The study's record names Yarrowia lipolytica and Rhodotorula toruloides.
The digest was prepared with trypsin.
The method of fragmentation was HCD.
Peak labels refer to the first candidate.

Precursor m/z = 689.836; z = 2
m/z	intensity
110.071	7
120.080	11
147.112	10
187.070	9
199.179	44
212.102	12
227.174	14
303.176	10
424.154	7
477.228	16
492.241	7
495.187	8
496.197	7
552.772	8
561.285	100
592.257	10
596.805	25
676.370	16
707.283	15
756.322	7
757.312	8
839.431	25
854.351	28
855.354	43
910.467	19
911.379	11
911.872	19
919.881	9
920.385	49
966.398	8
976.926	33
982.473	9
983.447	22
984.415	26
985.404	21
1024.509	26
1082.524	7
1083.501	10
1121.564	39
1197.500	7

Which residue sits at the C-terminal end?
K = lysine.

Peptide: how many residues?
The peptide is 13 residues long.

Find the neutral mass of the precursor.
Mass (neutral) 1377.657 Da, computed as (m/z − 1.00728) × 2.

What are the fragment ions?
y1 +K (147.112), y6 (676.370), y7 +Y (839.431), y8 +A (910.467), y9 +N (1024.509), y10 +P (1121.564), y10(2+) (561.285), y11(2+) +A (596.805), b2 +AD (187.070), y10-NH3(2+) (552.772), YME internal (424.154), AYME internal (495.187)

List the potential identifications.
ADAPNAYMEGLVK
Conf.: near certain, 99%

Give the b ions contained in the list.
b2.

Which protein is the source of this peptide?
Retrograde transporter (AAT19DRAFT_15239, A0A2T0A6M7, Rhodotorula toruloides), residues 1044 to 1056 (other genes whose proteins hold it: 2).

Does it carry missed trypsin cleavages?
None were missed.

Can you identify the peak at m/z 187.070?
Peak at m/z 187.070, assigned b2: the first 2 residues (AD), charge 1+.